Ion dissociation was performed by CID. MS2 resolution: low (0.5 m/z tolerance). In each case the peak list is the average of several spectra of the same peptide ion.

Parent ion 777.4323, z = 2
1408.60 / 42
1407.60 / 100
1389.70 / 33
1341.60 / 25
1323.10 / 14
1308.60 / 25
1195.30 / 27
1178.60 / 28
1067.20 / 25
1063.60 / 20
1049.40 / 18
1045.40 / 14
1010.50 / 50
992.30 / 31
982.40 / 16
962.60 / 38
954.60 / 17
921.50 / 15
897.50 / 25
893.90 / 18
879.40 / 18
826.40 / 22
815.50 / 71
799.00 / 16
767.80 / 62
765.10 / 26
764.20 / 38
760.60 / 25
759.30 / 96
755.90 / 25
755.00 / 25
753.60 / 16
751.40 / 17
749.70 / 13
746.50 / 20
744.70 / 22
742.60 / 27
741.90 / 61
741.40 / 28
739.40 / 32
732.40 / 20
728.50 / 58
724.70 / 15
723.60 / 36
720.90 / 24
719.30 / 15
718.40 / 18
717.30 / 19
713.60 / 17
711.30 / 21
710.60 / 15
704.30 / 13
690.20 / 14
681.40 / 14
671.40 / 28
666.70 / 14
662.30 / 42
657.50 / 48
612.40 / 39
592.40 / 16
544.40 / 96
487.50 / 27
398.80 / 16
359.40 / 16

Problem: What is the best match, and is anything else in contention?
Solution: {"VLYDTFSALGQLVK": "near certain"}

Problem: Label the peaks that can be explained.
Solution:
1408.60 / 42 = ?
1407.60 / 100 = ?
1389.70 / 33 = ?
1341.60 / 25 = y12
1323.10 / 14 = ?
1308.60 / 25 = b12
1195.30 / 27 = ?
1178.60 / 28 = y11 or b11-NH3
1067.20 / 25 = ?
1063.60 / 20 = y10
1049.40 / 18 = ?
1045.40 / 14 = ?
1010.50 / 50 = b9
992.30 / 31 = ?
982.40 / 16 = ?
962.60 / 38 = y9
954.60 / 17 = ?
921.50 / 15 = ?
897.50 / 25 = b8
893.90 / 18 = ?
879.40 / 18 = b8-H2O
826.40 / 22 = b7
815.50 / 71 = y8
799.00 / 16 = ?
767.80 / 62 = ?
765.10 / 26 = ?
764.20 / 38 = ?
760.60 / 25 = ?
759.30 / 96 = ?
755.90 / 25 = ?
755.00 / 25 = ?
753.60 / 16 = ?
751.40 / 17 = ?
749.70 / 13 = ?
746.50 / 20 = ?
744.70 / 22 = ?
742.60 / 27 = ?
741.90 / 61 = ?
741.40 / 28 = ?
739.40 / 32 = b6
732.40 / 20 = ?
728.50 / 58 = y7
724.70 / 15 = ?
723.60 / 36 = ?
720.90 / 24 = ?
719.30 / 15 = ?
718.40 / 18 = ?
717.30 / 19 = ?
713.60 / 17 = ?
711.30 / 21 = ?
710.60 / 15 = ?
704.30 / 13 = ?
690.20 / 14 = ?
681.40 / 14 = ?
671.40 / 28 = y12²⁺
666.70 / 14 = ?
662.30 / 42 = ?
657.50 / 48 = y6
612.40 / 39 = ?
592.40 / 16 = b5
544.40 / 96 = y5
487.50 / 27 = y4
398.80 / 16 = ?
359.40 / 16 = y3